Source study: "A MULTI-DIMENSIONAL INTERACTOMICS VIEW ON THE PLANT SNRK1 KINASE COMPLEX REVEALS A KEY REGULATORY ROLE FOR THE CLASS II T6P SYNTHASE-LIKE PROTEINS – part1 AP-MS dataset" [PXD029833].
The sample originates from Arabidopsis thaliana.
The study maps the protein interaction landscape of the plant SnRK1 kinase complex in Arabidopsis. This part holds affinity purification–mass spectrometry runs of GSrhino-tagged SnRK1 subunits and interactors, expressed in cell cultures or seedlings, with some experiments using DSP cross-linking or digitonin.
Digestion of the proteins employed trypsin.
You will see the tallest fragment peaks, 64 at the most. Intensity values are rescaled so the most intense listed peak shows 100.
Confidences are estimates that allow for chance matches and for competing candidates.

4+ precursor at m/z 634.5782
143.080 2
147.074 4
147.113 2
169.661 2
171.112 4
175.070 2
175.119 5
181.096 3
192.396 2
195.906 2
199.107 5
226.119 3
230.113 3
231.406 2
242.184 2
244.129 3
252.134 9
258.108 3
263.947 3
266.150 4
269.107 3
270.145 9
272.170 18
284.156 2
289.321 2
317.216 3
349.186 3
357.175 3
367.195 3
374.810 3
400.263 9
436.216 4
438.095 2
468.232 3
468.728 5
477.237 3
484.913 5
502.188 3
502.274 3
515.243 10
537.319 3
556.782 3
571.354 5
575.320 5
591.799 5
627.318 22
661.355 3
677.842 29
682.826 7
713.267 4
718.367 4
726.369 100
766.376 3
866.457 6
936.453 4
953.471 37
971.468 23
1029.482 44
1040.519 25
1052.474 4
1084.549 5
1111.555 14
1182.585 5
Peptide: SSTNKPPATSIPTAAASSSQNHKPR (near certain, 99%)
Modified residues: none; Formula: C105H175N35O38; Mass error: -0.0 ppm; Bond coverage: 13 of 24; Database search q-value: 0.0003
Annotated peaks: 175.119 = y1 | 272.170 = y2 | 400.263 = y3 | 537.319 = y4 | 866.457 = y7 | 1040.519 = y9 | 1111.555 = y10 | 1182.585 = y11 | 591.799 = y11(2+) | 627.318 = y12(2+) | 677.842 = y13(2+) | 726.369 = y14(2+) | 175.070 = b2 | 971.468 = b10 | 1084.549 = b11 | 936.453 = y8-NH3 | 468.728 = y8-NH3(2+) | 258.108 = b3-H2O | 766.376 = b8-NH3 | 953.471 = b10-H2O | 477.237 = b10-H2O(2+) | 147.074 = a2 | 143.080 = internal-AA | 171.112 = internal-PT-CO | 181.096 = internal-PT-H2O | 199.107 = internal-PT | 226.119 = internal-TAA-H2O | 230.113 = internal-AAS | 244.129 = internal-TAA | 252.134 = internal-PAT-H2O | 266.150 = internal-PPA | 270.145 = internal-PAT | 357.175 = internal-PATS | 367.195 = internal-PPAT